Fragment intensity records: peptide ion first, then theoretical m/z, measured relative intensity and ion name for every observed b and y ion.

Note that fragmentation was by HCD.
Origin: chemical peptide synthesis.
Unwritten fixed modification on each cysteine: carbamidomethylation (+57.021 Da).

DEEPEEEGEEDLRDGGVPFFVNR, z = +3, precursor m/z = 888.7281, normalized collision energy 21
245.077 (411) b2
374.119 (342) b3
390.214 (205) y6^2+
535.299 (14) y4
600.215 (27) b5
632.333 (41) y11^2+
688.875 (110) y12^2+
729.257 (55) b6
746.389 (27) y13^2+
779.420 (370) y6
810.910 (68) y14^2+
858.300 (68) b7
875.431 (27) y15^2+
893.848 (41) b16^2+
903.942 (274) y16^2+
915.321 (41) b8
943.382 (178) b17^2+
968.463 (178) y17^2+
992.531 (14) y9
1032.985 (110) y18^2+
1097.506 (68) y19^2+
1146.032 (999) y20^2+
1210.554 (82) y21^2+
1885.757 (14) b17

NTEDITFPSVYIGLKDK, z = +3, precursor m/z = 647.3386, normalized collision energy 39
147.113 (120) y1
216.098 (420) b2
262.140 (250) y2
337.216 (10) y6^2+
345.140 (50) b3
390.235 (310) y3
418.747 (20) y7^2+
460.167 (160) b4
503.319 (130) y4
560.340 (999) y5
573.251 (20) b5
633.858 (30) y11^2+
673.424 (400) y6
674.299 (30) b6
836.488 (480) y7
935.556 (150) y8
1022.588 (250) y9
1119.641 (519) y10
1266.709 (70) y11
1367.757 (40) y12

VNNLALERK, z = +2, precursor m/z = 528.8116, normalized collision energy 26
147.113 (40) y1
214.119 (410) b2
303.214 (170) y2
328.162 (440) b3
422.256 (310) y7^2+
432.257 (130) y3
441.246 (140) b4
455.759 (30) b8^2+
479.277 (609) y8^2+
512.283 (90) b5
545.341 (340) y4
616.378 (999) y5
729.462 (290) y6
754.409 (30) b7
843.505 (529) y7
910.510 (60) b8
957.548 (110) y8

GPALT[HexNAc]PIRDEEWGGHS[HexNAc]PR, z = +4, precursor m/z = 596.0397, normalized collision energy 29
155.081 (440) b2
175.119 (10) y1
226.119 (629) b3
272.172 (70) y2
339.203 (170) b4
350.175 (40) y4^2+
407.196 (20) y6^2+
500.236 (70) y7^2+
562.283 (90) y3
580.276 (70) y13^3+
629.278 (10) y9^2+
699.342 (10) y4
756.363 (40) y5
764.842 (10) y11^2+
813.385 (140) y6
821.384 (20) y12^2+
869.911 (999) y13^2+
999.464 (60) y7

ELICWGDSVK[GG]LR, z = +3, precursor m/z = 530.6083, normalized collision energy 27
175.119 (100) y1
243.134 (180) b2
265.674 (40) y3^2+
288.203 (190) y2
315.208 (40) y4^2+
358.724 (90) y5^2+
416.238 (30) y6^2+
444.749 (150) y7^2+
516.249 (20) b4
530.341 (699) y3
537.788 (420) y8^2+
617.803 (999) y9^2+
629.409 (130) y4
674.346 (270) y10^2+
716.441 (200) y5
730.888 (10) y11^2+
831.468 (150) y6
874.376 (10) b7
888.490 (539) y7
961.408 (20) b8
1060.477 (20) b9
1074.569 (240) y8
1234.600 (20) y9

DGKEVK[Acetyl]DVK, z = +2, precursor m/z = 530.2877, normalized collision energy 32
147.113 (599) y1
173.056 (20) b2
246.181 (559) y2
301.151 (150) b3
350.187 (10) b6^2+
361.208 (260) y3
407.701 (80) b7^2+
430.193 (290) b4
444.263 (340) y7^2+
472.774 (909) y8^2+
529.262 (250) b5
531.314 (480) y4
630.382 (589) y5
699.367 (210) b6
759.425 (999) y6
814.394 (460) b7
887.520 (40) y7
913.463 (180) b8

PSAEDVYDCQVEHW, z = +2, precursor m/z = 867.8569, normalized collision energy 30
185.092 (559) b2
205.097 (100) y1
256.129 (380) b3
342.156 (979) y2
385.172 (589) b4
471.199 (300) y3
500.199 (999) b5
570.267 (200) y4
599.267 (240) b6
698.326 (80) y5
762.330 (100) b7
765.812 (140) b13^2+
858.356 (380) y6
877.357 (130) b8
973.383 (360) y7
1136.447 (759) y8
1235.515 (210) y9
1350.542 (250) y10
1393.558 (210) b12
1479.584 (120) y11
1550.622 (110) y12
1637.654 (100) y13

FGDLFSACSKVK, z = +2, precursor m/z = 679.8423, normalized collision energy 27
147.113 (420) y1
205.097 (80) b2
246.181 (50) y2
320.124 (719) b3
433.208 (250) b4
461.308 (30) y4
520.284 (140) y9^2+
577.797 (170) y10^2+
580.277 (160) b5
606.308 (330) y11^2+
621.339 (100) y5
692.376 (260) y6
779.408 (999) y7
926.476 (989) y8
1039.560 (140) y9
1113.503 (50) b10
1211.609 (330) y11

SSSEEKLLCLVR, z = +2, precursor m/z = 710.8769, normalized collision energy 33
175.071 (120) b2
175.119 (270) y1
262.103 (30) b3
274.187 (120) y2
387.271 (100) y3
391.146 (100) b4
451.286 (110) y7^2+
515.807 (80) y8^2+
520.189 (90) b5
547.302 (440) y4
580.329 (60) y9^2+
623.845 (320) y10^2+
648.284 (40) b6
660.386 (799) y5
667.361 (190) y11^2+
761.368 (170) b7
773.470 (999) y6
874.452 (60) b8
901.565 (589) y7
1030.608 (410) y8
1147.566 (20) b10
1159.650 (120) y9
1246.682 (140) y10